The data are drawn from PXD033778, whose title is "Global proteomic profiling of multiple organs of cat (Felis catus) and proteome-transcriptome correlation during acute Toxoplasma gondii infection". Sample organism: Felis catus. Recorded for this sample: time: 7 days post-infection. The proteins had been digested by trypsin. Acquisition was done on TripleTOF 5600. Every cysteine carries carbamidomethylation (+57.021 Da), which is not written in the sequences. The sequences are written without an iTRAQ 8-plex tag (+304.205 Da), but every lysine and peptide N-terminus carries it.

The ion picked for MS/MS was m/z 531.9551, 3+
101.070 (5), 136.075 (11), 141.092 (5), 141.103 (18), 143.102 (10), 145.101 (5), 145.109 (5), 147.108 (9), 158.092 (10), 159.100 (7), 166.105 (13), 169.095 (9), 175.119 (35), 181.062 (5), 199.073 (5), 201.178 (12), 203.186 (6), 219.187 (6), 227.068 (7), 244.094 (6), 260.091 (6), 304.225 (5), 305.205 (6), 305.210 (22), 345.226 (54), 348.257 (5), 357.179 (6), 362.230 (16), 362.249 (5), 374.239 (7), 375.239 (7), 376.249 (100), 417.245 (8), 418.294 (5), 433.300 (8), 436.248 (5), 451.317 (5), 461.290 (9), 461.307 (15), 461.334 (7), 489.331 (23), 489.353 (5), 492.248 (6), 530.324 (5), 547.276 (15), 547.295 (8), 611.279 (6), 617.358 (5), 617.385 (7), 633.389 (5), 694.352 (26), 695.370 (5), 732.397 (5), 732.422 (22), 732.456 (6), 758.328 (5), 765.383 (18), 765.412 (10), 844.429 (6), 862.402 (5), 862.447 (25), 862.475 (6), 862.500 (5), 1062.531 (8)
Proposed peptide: AIQDPAFSDGIR (confident)
PTMs: only the fixed ones
Molecular formula: C63[13C]7H112N19[15N]O22
Error: -1.9 ppm
Intensity explained: 57%
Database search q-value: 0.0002
Protein match: HECT-type E3 ubiquitin transferase (HUWE1, A0ABI7WBH8)
Position in protein: 563-574
Observed mass: 1592.843 Da
Order taken from the database: S8-D9, G10-I11
Fragment ions: b1 376.249, y3 345.226, y1 175.119, y6 694.352, y8 862.447, b2 489.331, b4 732.422, intact tag 305.210, PA-CO internal 141.103, y7 765.383, y5 547.276, y1-NH3 158.092, PA internal 169.095, b3 617.385, a2 461.334, QD internal 244.094, y8-H2O 844.429, IQD internal 357.179, Q immonium 101.070, a1 348.257